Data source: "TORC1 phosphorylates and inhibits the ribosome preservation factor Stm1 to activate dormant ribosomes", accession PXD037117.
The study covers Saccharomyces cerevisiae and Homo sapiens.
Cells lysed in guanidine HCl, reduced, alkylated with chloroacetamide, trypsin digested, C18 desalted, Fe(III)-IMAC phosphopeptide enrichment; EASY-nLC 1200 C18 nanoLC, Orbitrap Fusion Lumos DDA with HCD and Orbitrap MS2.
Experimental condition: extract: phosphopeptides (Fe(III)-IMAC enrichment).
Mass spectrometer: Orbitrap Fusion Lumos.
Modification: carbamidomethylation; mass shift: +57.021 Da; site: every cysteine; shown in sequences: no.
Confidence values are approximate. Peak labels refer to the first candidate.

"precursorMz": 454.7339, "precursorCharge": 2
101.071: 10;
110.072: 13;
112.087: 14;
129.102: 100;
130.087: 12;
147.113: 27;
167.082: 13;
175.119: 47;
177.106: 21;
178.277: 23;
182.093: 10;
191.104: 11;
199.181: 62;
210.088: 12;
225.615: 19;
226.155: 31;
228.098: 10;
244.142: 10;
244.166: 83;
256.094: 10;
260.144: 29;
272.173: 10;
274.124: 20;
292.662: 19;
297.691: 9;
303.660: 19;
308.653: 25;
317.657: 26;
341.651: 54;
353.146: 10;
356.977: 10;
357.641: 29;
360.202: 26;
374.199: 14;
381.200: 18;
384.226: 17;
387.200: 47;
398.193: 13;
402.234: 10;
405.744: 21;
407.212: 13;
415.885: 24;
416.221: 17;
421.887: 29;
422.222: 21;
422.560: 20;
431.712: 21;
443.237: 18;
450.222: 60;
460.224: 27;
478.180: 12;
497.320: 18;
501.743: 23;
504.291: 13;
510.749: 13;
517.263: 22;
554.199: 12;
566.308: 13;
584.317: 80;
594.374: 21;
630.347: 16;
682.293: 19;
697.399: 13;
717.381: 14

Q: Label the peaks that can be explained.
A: {"129.102": "y1-18", "244.166": "y2", "584.317": "y5-98", "199.181": "a2", "341.651": "y5^2", "226.155": "y2-18", "147.113": "y1", "405.744": "precursor-98^2", "682.293": "y5", "292.662": "y5-98^2", "112.087": "immonium R-17", "697.399": "y6-98", "398.193": "y6^2", "130.087": "y1-17"}

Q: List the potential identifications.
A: LLDRS[Phospho]PK, confident

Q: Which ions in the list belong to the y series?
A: y1, y2, y5 and y6.

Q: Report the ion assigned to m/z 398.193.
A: It is y6^2 at m/z 398.193: the last 6 residues (LDRSPK), charge 2+.

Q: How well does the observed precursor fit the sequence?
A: A theoretical m/z of 454.7337 puts the error at +0.5 ppm.